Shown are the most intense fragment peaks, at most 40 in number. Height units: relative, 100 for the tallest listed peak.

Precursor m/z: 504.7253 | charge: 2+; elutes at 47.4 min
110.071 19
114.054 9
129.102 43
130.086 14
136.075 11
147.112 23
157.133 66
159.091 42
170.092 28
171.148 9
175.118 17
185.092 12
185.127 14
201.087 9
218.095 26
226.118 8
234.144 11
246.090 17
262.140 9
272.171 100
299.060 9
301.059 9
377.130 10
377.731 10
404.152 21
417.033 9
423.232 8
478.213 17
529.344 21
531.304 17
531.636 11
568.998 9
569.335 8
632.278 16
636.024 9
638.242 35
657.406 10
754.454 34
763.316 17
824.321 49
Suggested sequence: ALWC[Carbamidomethyl]SEDK
Confidence: confident, 99%
Precursor mass error: -2.2 ppm; Bond coverage: 5 of 7
Marked peaks: 129.102 = y1-H2O, 130.086 = y1-NH3, 147.112 = y1, 157.133 = a2, 159.091 = imm W, 185.127 = b2, 262.140 = y2, 404.152 = y6-NH3 2+, 478.213 = y4, 638.242 = y5, 824.321 = y6

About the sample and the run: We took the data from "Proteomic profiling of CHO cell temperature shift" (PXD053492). The specimen is from Cricetulus griseus. Sample conditions: strain: CHO-K1 (monoclonal antibody producing); material: cells; medium: SFM-II; treatment: 37 °C (no shift). enzyme=trypsin. MS2 spectra: HCD, acquired on Orbitrap Eclipse.